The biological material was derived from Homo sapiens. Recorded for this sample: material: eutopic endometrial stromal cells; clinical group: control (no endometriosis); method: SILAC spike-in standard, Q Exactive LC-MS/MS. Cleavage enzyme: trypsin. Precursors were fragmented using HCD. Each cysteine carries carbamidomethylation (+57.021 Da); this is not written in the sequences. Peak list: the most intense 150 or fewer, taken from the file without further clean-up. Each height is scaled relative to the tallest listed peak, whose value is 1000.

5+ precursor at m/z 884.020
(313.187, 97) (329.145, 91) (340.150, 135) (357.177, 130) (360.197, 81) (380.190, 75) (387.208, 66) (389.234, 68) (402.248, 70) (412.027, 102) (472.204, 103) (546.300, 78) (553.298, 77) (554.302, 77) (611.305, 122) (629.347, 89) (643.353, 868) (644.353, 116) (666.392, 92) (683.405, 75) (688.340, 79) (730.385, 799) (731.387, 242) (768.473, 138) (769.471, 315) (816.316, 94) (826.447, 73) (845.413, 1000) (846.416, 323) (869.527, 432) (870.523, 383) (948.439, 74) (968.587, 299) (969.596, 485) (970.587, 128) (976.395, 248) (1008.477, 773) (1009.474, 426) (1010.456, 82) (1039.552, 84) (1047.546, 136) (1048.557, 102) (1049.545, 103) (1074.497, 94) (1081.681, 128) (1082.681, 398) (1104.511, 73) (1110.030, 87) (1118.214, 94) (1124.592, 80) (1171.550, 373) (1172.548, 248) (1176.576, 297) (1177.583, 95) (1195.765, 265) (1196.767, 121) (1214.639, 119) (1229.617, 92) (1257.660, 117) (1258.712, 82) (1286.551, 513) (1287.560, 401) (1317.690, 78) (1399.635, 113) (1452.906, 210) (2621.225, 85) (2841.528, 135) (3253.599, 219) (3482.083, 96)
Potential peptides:
- HEAFESDLAAHQDRVEQIAAIAQELNELDYYDSPSVNAR selected as M+1 (50%)
- HEAFESDLAAHQDRVEQIAAIAQELN[Deamidated]ELDYYDSPSVNAR (20%)
- HEAFESDLAAHQDRVEQIAAIAQ[Deamidated]ELNELDYYDSPSVNAR (15%)
Protein: Alpha-actinin-1 (ACTN1, P12814) | Protein positions: 437-475 | Neutral mass: 4415.064 Da (M+1 peak)
What each peak is, assuming the first:
m/z 845.413: y8
m/z 643.353: y6
m/z 730.385: y7
m/z 1008.477: y9
m/z 1009.474: y9 isotope
m/z 846.416: y8 isotope
m/z 731.387: y7 isotope
m/z 357.177: internal VEQ
m/z 644.353: y6 isotope
m/z 472.204: internal NELD
m/z 313.187: internal QIA
m/z 816.316: b7
m/z 329.145: internal AQE
m/z 1110.030: b20++
m/z 360.197: y3
m/z 546.300: y5